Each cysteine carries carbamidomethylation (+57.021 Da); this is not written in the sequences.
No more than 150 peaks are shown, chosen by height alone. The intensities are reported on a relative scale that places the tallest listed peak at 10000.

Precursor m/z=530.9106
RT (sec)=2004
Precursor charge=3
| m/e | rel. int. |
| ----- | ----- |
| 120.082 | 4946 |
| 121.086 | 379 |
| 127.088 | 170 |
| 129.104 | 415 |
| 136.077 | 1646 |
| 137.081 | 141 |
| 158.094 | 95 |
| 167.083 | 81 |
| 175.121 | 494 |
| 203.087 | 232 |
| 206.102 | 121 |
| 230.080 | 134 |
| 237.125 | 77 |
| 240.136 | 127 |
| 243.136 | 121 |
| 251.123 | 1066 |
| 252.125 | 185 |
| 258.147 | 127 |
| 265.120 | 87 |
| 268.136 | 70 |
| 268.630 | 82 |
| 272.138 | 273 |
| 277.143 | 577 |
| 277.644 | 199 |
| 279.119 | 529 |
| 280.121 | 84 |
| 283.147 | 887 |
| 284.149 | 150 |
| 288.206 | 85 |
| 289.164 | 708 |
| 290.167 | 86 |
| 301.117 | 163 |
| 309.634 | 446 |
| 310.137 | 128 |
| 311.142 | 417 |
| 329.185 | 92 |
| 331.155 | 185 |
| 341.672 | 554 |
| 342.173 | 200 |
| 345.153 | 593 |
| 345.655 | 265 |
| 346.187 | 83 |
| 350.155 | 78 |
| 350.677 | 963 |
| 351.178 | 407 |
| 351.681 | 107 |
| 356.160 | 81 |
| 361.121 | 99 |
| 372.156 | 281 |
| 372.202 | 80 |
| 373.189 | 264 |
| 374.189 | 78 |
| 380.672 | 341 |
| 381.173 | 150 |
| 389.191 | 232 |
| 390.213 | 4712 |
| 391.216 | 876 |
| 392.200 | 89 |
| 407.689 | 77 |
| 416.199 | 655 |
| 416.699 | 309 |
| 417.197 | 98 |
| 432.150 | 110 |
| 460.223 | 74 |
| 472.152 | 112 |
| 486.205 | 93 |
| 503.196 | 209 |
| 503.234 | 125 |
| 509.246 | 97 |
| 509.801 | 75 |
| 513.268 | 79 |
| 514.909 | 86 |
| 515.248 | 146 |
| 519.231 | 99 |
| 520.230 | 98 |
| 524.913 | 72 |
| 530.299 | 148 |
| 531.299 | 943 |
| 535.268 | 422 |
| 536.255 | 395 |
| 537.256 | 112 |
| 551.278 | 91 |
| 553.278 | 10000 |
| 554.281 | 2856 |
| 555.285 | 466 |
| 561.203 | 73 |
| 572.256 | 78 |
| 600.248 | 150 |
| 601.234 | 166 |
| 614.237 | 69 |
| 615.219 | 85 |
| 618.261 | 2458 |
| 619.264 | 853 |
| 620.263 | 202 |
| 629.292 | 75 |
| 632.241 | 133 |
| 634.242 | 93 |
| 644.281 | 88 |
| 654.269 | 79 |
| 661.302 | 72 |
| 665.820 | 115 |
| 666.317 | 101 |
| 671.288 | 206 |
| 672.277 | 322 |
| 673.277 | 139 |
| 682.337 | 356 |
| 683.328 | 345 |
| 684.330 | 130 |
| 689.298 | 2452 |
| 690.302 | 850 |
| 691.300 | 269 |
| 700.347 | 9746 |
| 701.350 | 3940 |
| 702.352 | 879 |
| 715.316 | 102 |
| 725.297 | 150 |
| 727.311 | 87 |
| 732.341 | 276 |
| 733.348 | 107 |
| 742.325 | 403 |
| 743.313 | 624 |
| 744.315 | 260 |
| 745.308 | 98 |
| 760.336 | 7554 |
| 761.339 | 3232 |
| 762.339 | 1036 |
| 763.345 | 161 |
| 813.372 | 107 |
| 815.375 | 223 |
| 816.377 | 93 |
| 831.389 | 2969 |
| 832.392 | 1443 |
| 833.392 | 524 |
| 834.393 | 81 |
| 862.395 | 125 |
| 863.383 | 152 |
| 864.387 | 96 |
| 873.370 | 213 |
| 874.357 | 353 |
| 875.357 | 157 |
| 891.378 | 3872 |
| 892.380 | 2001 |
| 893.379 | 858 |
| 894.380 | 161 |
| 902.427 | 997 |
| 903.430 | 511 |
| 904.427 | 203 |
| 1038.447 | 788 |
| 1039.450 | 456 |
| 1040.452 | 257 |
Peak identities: y1 +R = 175.121; y2 +N = 289.164; y3 +T = 390.213; y4 +Y = 553.278; y4(2+) = 277.143; y5 +F = 700.347; y5(2+) = 350.677; y6 +M = 831.389; y6(2+) = 416.199; y7 +A = 902.427; b2 +KE = 258.147; b3 +M = 389.191; b4 +N = 503.234; b5 +D = 618.261; b5(2+) = 309.634; b6 +A = 689.298; b6(2+) = 345.153; b7 +A = 760.336; b7(2+) = 380.672; b8 +M = 891.378; b9 +F = 1038.447; y1-17 = 158.094; y2-17 = 272.138; y3-18 = 372.202; y3-17 = 373.189; y4-18 = 535.268; y4-17 = 536.255; y4-18(2+) = 268.136; y4-17(2+) = 268.630; y5-18 = 682.337; y5-17 = 683.328; y5-18(2+) = 341.672; y6-18 = 813.372; y6-17(2+) = 407.689; b2-18 = 240.136; b4-17 = 486.205; b5-18 = 600.248; b5-17 = 601.234; b5-17(2+) = 301.117; b6-18 = 671.288; b6-17 = 672.277; b7-18 = 742.325; b7-17 = 743.313; b8-18 = 873.370; b8-17 = 874.357; a6 = 661.302; a7 = 732.341; a8 = 863.383; p-18(3+) = 524.913; internal-AM = 203.087; internal-ND = 230.080; internal-YT-28 = 237.125; internal-MF-28 = 251.123; internal-YT = 265.120; internal-MF = 279.119; internal-FY-28 = 283.147; internal-FY = 311.142; internal-AMF = 350.155; internal-MND = 361.121; internal-NDAA = 372.156; imm. F = 120.082; imm. Y = 136.077; imm. F+i = 121.086; imm. Y+i = 137.081; internal-MF-28+i = 252.125; y4(2+)+i = 277.644; internal-MF+i = 280.121; internal-FY-28+i = 284.149; y2+i = 290.167; b5(2+)+i = 310.137; y5-18(2+)+i = 342.173; b6(2+)+i = 345.655; y5(2+)+i = 351.178; y5(2+)+2i = 351.681; y3-17+i = 374.189; b7(2+)+i = 381.173; y3+i = 391.216; y6(2+)+i = 416.699; y6(2+)+2i = 417.197; y4-17+i = 537.256; y4+i = 554.281; y4+2i = 555.285; b5+i = 619.264; b5+2i = 620.263; b6-17+i = 673.277; y5-17+i = 684.330; b6+i = 690.302; b6+2i = 691.300; y5+i = 701.350; y5+2i = 702.352; a7+i = 733.348; b7-17+i = 744.315; b7+i = 761.339; b7+2i = 762.339; b7+3i = 763.345; y6+i = 832.392; y6+2i = 833.392; y6+3i = 834.393; a8+i = 864.387; b8-17+i = 875.357; b8+i = 892.380; b8+2i = 893.379; b8+3i = 894.380; y7+i = 903.430; y7+2i = 904.427; b9+i = 1039.450; b9+2i = 1040.452
Possible identities:
* KEMNDAAMFYTNR [0.99]
Modified residues: none; Molecular formula: C67H103N19O22S2; Calculated mass: 1589.6966 Da; Bond coverage: 11 of 12; Source protein: Adenylyl cyclase-associated protein 1 (CAP1, Q01518); Protein positions: 155-167; Protein's organism: Homo sapiens; Stretches of unproven order: K1-E2

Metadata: The sample under study is from Homo sapiens. Fragmentation was carried out by HCD.